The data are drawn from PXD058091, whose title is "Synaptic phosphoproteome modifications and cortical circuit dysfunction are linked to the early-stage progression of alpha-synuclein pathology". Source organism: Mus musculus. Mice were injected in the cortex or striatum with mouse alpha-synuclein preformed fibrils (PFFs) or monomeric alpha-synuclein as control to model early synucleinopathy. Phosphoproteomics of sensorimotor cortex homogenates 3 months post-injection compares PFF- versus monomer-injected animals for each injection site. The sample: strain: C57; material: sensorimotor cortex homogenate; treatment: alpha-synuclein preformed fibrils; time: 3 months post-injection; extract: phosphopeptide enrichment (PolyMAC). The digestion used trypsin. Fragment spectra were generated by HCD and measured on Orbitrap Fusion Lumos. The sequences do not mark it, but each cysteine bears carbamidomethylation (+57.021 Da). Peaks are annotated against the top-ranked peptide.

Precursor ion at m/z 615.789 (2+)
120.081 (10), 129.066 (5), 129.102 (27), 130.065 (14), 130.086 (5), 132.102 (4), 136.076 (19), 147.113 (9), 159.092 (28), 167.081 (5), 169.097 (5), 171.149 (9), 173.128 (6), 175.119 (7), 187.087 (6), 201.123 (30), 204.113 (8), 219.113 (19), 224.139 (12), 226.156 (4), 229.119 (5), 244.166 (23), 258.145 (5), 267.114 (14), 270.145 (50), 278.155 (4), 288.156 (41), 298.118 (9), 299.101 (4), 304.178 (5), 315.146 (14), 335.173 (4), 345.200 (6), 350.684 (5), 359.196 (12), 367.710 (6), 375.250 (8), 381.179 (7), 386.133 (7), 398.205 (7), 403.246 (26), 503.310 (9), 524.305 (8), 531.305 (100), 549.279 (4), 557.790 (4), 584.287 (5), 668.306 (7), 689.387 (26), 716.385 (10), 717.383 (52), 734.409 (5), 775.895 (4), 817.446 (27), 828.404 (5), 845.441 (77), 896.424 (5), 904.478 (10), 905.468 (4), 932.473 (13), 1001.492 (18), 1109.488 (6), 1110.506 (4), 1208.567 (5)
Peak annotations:
| m/z | ion |
|---|---|
| 120.081 | imm(F) |
| 132.102 | y1 |
| 159.092 | imm(W) |
| 201.123 | y2-98 |
| 288.156 | y3-98 |
| 299.101 | y2 |
| 304.178 | b2 |
| 315.146 | int. QW |
| 350.684 | b5-17^2 |
| 359.196 | b5^2 |
| 375.250 | a3 |
| 386.133 | y3 |
| 403.246 | b3 |
| 503.310 | a4 |
| 531.305 | b4 |
| 689.387 | a5 |
| 717.383 | b5 |
| 817.446 | a6 |
| 845.441 | b6 |
| 904.478 | a7 |
| 932.473 | b7 |
| 1001.492 | b8-98 |
ID: RFVQWQSS(ph)I (near certain)
Formula: C53H80N15O17P; Monoisotopic mass: 1229.5594 Da; Share of listed intensity explained: 58%; Backbone bonds with an ion: 7 of 8; Protein's organism: Mus musculus; Neutral mass: 1229.563 Da